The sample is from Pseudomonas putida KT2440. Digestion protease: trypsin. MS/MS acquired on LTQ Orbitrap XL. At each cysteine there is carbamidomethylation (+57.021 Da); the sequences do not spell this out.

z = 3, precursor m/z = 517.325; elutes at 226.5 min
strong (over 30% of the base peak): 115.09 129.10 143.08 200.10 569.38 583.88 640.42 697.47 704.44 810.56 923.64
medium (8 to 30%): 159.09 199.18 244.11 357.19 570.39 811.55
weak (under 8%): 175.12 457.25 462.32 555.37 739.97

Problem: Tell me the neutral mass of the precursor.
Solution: Neutral mass: 1548.953 Da; formula: (m/z − 1.00728) × 3.

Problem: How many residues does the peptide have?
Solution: Length: 15 residues.

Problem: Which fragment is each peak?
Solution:
| m/z | ion |
|---|---|
| 175.12 | y1 |
| 569.38 | y5 |
| 697.47 | y6 |
| 810.56 | y7 |
| 923.64 | y8 |
| 462.32 | y8^2 |
| 555.37 | y9^2 |
| 583.88 | y10^2 |
| 640.42 | y11^2 |
| 704.44 | y13^2 |
| 739.97 | y14^2 |
| 143.08 | b2 |
| 200.10 | b3 |
| 115.09 | a2 |
| 244.11 | internal-GW |
| 357.19 | internal-LGW |
| 159.09 | imm(W) |

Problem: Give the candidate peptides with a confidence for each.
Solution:
  AAGALGWLLKPLIAR, probability 0.99